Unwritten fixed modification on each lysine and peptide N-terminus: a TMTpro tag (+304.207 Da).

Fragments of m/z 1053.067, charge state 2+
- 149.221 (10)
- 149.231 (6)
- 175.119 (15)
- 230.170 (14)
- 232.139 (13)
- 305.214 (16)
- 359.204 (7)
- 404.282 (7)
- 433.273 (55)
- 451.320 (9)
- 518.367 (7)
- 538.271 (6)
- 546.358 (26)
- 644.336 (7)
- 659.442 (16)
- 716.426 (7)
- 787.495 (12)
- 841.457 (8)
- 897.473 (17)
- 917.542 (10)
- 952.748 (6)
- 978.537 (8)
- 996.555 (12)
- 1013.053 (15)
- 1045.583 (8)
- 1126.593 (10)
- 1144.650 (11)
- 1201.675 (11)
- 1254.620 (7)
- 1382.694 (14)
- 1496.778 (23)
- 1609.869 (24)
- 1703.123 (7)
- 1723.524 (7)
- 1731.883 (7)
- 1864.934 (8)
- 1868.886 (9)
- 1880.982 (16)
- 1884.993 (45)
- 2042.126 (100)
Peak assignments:
* 175.119 = y1 +R
* 433.273 = b1 +Q
* 546.358 = b2 +L
* 659.442 = b3 +L
* 787.495 = b4 +Q
* 1045.583 = b6 +EE
* 1144.650 = b7 +V
* 1201.675 = b8 +G
* 359.204 = y3-CH4SO
* 644.336 = y6-CH4SO
* 897.473 = y9-CH4SO
* 1382.694 = y13-CH4SO
* 518.367 = a2
* 305.214 = cleaved tag
Assignment: QLLQEEVGPVGVETM[Oxidation]R (99%)
Formula: C84[13C]7H154N22[15N]2O30S; Explained intensity: 36%; Bond coverage: 8 of 15; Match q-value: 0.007; Source protein: Probable D-lactate dehydrogenase, mitochondrial (Ldhd, Q7TNG8); Position in protein: 451-466; Species: Mus musculus; Precursor neutral mass: 2104.119 Da; Residues whose order the peaks leave open: P9-M15

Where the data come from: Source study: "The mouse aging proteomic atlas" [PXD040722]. Sample origin: Mus musculus. Recorded for this sample: strain: C57BL/6J; genotype: wild type; mixed in run: ages 6, 15, 24 and 30 months. Proteolysis: trypsin. Measured on Orbitrap Fusion Lumos.